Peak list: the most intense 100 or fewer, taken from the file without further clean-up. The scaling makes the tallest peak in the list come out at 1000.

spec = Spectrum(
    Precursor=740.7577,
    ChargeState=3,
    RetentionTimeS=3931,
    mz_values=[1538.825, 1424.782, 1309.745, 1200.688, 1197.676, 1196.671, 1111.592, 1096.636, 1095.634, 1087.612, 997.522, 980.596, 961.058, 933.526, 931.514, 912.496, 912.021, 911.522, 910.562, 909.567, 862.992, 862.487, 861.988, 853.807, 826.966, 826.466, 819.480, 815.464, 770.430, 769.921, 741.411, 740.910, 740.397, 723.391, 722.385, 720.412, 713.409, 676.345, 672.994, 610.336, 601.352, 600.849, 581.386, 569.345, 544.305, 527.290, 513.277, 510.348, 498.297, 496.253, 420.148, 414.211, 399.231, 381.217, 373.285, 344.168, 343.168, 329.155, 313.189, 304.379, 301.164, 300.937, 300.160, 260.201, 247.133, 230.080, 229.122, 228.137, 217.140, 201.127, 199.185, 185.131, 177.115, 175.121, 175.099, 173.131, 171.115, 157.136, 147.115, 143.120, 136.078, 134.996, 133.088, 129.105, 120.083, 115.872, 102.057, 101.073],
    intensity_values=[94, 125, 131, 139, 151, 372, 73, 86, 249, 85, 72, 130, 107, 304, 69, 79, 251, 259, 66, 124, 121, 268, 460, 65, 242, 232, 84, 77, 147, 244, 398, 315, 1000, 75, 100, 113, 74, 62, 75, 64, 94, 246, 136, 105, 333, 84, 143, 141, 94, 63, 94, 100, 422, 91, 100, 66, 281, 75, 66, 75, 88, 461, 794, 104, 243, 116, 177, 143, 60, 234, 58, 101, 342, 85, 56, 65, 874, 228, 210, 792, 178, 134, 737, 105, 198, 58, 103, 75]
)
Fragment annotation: y1 = 147.115; y2 = 260.201; y3 = 373.285; y4 = 510.348; y5 = 581.386; y8 = 909.567; y9 = 980.596; y10 = 1095.634; y11 = 1196.671; y13 = 1424.782; y14 = 1538.825; y14^2 = 769.921; y15^2 = 826.466; y16^2 = 861.988; y17^2 = 911.522; y18^2 = 961.058; b2 = 171.115; b3 = 300.160; b4 = 399.231; b5 = 498.297; b6 = 569.345; y1-H2O = 129.105; b4-H2O = 381.217; a2 = 143.120; int(AI-CO) = 157.136; int(AI) = 185.131; int(EV-CO) = 201.127; int(IN) = 228.137; int(EV) = 229.122; int(ND) = 230.080; int(QLA) = 313.189; int(IND) = 343.168; imm Q = 101.073; imm E = 102.057; b3 13C = 301.164; int(IND) 13C = 344.168; y14^2 13C = 770.430; y15^2 13C = 826.966; y16^2 13C = 862.487; y16^2 13C2 = 862.992; y17^2 13C = 912.021; y10 13C = 1096.636; y11 13C = 1197.676
Candidate sequences:
- GLEVVAINDLTDASQLAHLLK (very high, 99%)
Modified residues: none | Theoretical neutral mass: 2219.2161 Da | Mass error: +15.8 ppm | Matched intensity: 55% | Cleavages seen: 16 of 20 | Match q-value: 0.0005 | Precursor neutral mass: 2219.251 Da | Cleavage: one end was not made by the enzyme | Order taken from the database: G1-L2, D9-L10, S14-L16

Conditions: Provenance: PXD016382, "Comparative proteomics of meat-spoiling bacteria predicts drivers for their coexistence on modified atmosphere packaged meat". Recorded for this sample: material: bacterial cells; medium: meat simulation medium; time: exponential growth phase. The protease here was trypsin. The spectra come from Q Exactive HF-X, and fragmentation was by HCD.